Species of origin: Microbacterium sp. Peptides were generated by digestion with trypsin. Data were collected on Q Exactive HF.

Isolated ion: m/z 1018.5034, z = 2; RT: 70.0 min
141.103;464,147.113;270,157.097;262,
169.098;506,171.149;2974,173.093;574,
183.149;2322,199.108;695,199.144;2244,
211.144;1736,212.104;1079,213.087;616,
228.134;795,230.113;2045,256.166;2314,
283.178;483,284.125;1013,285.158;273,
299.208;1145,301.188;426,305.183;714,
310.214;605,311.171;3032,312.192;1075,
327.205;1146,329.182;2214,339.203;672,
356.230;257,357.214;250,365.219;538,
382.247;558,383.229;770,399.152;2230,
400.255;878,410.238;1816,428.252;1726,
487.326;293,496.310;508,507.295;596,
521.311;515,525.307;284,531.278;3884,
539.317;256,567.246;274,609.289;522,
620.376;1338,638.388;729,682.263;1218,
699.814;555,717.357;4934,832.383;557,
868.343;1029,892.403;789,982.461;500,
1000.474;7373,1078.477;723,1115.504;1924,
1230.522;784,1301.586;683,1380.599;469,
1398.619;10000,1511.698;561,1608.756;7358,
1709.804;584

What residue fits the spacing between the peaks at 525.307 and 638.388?
The difference is 113.081, which corresponds to leucine or isoleucine (L/I), residue mass 113.084.

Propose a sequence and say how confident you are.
{"VVGATPLPADDPADWPEGTK": "99%"}

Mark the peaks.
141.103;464 PA-CO internal,147.113;270 y1,157.097;262 VG internal,
169.098;506 PA internal,171.149;2974 a2,173.093;574 AT internal,
183.149;2322 PL-CO internal,199.108;695 TP internal,199.144;2244 b2,
211.144;1736 PL internal,212.104;1079 GAT-H2O internal,213.087;616 DP internal,
228.134;795 VGA internal,230.113;2045 GAT internal,256.166;2314 b3,
283.178;483 unknown,284.125;1013 PAD internal,285.158;273 unknown,
299.208;1145 a4,301.188;426 unknown,305.183;714 y3,
310.214;605 unknown,311.171;3032 unknown,312.192;1075 TPL internal,
327.205;1146 b4,329.182;2214 VGAT internal,339.203;672 unknown,
356.230;257 unknown,357.214;250 unknown,365.219;538 unknown,
382.247;558 unknown,383.229;770 ATPL internal,399.152;2230 PADD internal,
400.255;878 a5,410.238;1816 b5-H2O,428.252;1726 b5,
487.326;293 unknown,496.310;508 unknown,507.295;596 b6-H2O,
521.311;515 unknown,525.307;284 b6,531.278;3884 y5,
539.317;256 unknown,567.246;274 PADDPA internal,609.289;522 PLPADD internal,
620.376;1338 b7-H2O,638.388;729 b7,682.263;1218 unknown,
699.814;555 y13²⁺,717.357;4934 y6,832.383;557 y7,
868.343;1029 unknown,892.403;789 unknown,982.461;500 y9-H2O,
1000.474;7373 y9,1078.477;723 unknown,1115.504;1924 y10,
1230.522;784 y11,1301.586;683 unknown,1380.599;469 y13-H2O,
1398.619;10000 y13,1511.698;561 y14,1608.756;7358 y15,
1709.804;584 y16

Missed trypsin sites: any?
There are none.

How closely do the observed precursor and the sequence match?
Error +1.2 ppm vs. calculated m/z 1018.5022.